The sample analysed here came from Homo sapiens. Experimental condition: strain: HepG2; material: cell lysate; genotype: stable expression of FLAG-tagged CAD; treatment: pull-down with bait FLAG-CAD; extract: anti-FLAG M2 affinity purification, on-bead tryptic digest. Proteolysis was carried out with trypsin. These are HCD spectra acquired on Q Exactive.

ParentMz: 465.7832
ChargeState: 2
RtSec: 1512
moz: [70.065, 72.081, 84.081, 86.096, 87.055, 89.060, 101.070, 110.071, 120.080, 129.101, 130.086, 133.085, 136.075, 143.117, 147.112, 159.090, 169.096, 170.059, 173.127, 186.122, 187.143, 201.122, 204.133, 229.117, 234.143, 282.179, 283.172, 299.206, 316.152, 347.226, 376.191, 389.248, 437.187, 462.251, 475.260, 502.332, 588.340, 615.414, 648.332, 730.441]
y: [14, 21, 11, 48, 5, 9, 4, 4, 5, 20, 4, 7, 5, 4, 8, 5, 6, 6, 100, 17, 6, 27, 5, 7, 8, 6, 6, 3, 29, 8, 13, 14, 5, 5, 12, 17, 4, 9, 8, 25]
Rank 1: SLDILK[+57.0215]GK
Confidence: strong
Chemical formula: C41H75N11O13; Theoretical neutral mass: 929.5546 Da; Mass error: -2.9 ppm; Explained intensity: 66%; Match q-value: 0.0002; Organism: Homo sapiens; Precursor neutral mass: 929.552 Da; Order not fixed by the main ion series: S1-L2
Peak annotations: 84.081 is imm. K-NH3; 86.096 is imm. L/I; 129.101 is y_1-H2O; 130.086 is y_1-NH3; 147.112 is y_1; 173.127 is a_2; 186.122 is y_2-H2O; 201.122 is b_2; 204.133 is y_2; 229.117 is internal LD; 299.206 is internal LK[+57.0215]; 316.152 is b_3; 389.248 is y_3; 502.332 is y_4; 615.414 is y_5; 730.441 is y_6